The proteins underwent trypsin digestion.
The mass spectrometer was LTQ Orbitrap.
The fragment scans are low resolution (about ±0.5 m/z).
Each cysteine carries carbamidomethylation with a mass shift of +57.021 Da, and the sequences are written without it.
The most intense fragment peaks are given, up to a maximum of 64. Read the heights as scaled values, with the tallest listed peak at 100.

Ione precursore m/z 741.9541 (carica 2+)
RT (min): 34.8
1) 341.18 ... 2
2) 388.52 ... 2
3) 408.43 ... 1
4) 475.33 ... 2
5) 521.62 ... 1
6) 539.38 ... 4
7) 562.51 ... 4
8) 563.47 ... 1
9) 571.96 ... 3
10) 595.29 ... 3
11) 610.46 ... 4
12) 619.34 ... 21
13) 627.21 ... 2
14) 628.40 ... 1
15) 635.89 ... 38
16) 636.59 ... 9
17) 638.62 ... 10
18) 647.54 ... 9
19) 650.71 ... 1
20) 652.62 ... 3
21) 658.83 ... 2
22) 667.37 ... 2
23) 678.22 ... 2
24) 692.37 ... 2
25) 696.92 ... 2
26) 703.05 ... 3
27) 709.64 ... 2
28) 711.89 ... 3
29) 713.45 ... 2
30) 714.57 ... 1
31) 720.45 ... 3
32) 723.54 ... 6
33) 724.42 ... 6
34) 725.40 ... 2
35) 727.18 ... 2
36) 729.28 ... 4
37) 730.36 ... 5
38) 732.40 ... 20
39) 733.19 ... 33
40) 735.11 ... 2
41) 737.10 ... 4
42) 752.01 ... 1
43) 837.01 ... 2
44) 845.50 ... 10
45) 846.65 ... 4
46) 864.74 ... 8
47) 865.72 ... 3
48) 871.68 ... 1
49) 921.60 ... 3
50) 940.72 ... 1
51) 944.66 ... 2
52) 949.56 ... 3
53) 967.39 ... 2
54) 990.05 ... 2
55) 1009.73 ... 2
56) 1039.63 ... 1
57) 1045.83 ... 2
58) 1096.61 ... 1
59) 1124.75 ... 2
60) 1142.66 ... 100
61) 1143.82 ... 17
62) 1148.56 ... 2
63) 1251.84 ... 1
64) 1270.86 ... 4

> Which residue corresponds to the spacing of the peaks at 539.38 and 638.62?
The peaks are 99.24 apart, matching valine (V) with residue mass 99.07.

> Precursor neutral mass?
1481.894 Da, from (m/z − 1.00728) × 2.

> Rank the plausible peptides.
VIKPTVLIGSSGVGR, very strong, 99%

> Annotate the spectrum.
341.18 -> b3, 475.33 -> y5, 539.38 -> b5, 571.96 -> y12 2+, 610.46 -> a6, 619.34 -> y7, 635.89 -> y13 2+, 638.62 -> b6, 723.54 -> a7, 732.40 -> y8, 733.19 -> precursor-H2O 2+, 845.50 -> y9, 864.74 -> b8, 865.72 -> b8 13C, 921.60 -> b9, 944.66 -> y10, 1142.66 -> y12, 1143.82 -> y12 13C, 1270.86 -> y13

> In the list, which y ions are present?
y5, y7, y8, y9, y10, y12 and y13.

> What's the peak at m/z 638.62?
Peak m/z 638.62 -> b6: the first 6 residues (VIKPTV), charge 1+.